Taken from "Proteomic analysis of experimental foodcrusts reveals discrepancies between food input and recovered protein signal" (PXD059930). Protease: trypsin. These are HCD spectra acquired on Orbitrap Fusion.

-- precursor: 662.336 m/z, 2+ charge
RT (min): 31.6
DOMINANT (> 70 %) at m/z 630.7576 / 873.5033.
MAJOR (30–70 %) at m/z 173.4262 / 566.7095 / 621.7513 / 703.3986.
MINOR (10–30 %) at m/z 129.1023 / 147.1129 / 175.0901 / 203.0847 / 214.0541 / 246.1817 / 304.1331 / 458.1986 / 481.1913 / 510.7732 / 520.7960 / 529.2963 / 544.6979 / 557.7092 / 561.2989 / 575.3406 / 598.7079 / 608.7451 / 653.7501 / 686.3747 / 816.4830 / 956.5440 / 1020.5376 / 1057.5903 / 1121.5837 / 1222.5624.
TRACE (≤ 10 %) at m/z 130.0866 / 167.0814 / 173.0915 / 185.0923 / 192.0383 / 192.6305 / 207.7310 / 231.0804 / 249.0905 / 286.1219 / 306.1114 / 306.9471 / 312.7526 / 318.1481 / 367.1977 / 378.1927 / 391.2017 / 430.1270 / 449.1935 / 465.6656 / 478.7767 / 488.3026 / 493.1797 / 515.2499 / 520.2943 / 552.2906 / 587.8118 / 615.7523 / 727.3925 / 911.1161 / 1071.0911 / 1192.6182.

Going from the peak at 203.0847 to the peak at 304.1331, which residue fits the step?
The peaks are 101.0484 apart, matching threonine (T) with residue mass 101.0477.

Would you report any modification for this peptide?
Yes, the peptide is modified: oxidation on M4.

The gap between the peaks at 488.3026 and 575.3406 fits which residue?
A residue mass of 87.0320, that of serine (S), matches the observed gap of 87.0380.

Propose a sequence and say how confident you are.
MATM(ox)GIQSEIVK 99%

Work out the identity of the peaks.
129.1023 y1-H2O; 130.0866 y1-NH3; 147.1129 y1; 175.0901 a2; 203.0847 b2; 246.1817 y2; 286.1219 b3-H2O; 304.1331 b3; 306.1114 internal TM(ox)G; 318.1481 internal M(ox)GI; 478.7767 y9-CH4SO++; 488.3026 y4; 510.7732 y9++; 529.2963 y10-CH4SO++; 552.2906 y10-H2O++; 561.2989 y10++; 575.3406 y5; 587.8118 y11-H2O++; 686.3747 y6-NH3; 703.3986 y6; 816.4830 y7; 873.5033 y8; 956.5440 y9-CH4SO; 1020.5376 y9; 1057.5903 y10-CH4SO; 1121.5837 y10; 1192.6182 y11

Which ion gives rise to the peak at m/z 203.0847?
m/z 203.0847 = b2; the first 2 residues (MA), charge 1+.